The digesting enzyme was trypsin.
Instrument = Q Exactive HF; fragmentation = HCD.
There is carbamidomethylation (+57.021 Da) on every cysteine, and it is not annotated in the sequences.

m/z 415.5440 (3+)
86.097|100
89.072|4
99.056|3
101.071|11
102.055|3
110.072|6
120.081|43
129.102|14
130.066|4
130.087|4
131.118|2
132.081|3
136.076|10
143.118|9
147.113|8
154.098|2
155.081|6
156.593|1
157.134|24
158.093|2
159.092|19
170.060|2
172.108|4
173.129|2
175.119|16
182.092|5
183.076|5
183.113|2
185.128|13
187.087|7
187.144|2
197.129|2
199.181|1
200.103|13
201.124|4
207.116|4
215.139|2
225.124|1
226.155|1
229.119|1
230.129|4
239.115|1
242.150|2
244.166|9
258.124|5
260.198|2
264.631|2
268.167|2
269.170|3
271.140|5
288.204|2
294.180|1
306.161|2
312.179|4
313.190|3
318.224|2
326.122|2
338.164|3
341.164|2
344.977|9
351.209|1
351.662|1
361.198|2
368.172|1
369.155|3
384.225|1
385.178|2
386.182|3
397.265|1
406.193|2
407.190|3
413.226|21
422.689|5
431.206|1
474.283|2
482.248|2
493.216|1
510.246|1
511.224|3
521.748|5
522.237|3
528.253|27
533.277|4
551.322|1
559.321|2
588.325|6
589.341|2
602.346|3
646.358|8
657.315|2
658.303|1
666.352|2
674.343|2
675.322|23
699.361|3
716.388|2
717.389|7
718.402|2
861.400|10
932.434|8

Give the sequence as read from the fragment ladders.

The 3+ precursor ion, m/z 415.5440, has neutral mass 1243.610 Da.

The y series goes from the C-terminus, and its starting value is water plus a proton (19.018):
y1 175.119: +156.101 = R
y2 312.179: +137.060 = H
y3 413.226: +101.047 = T
y4 528.253: +115.027 = tentatively D
y5 675.322: +147.069 = F
y6 861.400: +186.078 = W
y7 932.434: +71.034 = A
Gap between the last y ion and the whole peptide (MH+): 312.18 = tentatively R + R

b series, N-terminal residue first, counted from a proton (1.007):
b2 185.128: +184.121 = a gap consistent with A + L/I
b3 313.190: +128.062 = Q
b4 384.225: +71.035 = A

Sequence with mass gaps: {184.121}QAWF{115.027}THR.

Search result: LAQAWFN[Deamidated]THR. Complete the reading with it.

184.121 Da is LA, whose residues add up to 184.121.
115.027 Da is N[Deamidated], whose residues add up to 115.027.
Total: 1243.610 Da calculated, 1243.610 Da from the precursor.

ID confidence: 99%
Annotation: y1 at 175.119, y2 at 312.179, y2^2 at 156.593, y3 at 413.226, y3^2 at 207.116, y4 at 528.253, y4^2 at 264.631, y5 at 675.322, y5^2 at 338.164, y6 at 861.400, y6^2 at 431.206, y7 at 932.434, b2 at 185.128, b3 at 313.190, b4 at 384.225, y1-NH3 at 158.093, y4-H2O at 510.246, y4-NH3 at 511.224, y5-H2O at 657.315, y6-NH3^2 at 422.689, y8-H2O^2 at 521.748, y8-NH3^2 at 522.237, b6-H2O at 699.361, a2 at 157.134, int. AQ-CO at 172.108, int. AQ at 200.103, int. AW-CO at 230.129, int. TH at 239.115, int. AW at 258.124, int. AQA at 271.140, int. QAW at 386.182, immonium L/I at 86.097, immonium Q at 101.071, immonium H at 110.072, immonium F at 120.081, immonium W at 159.092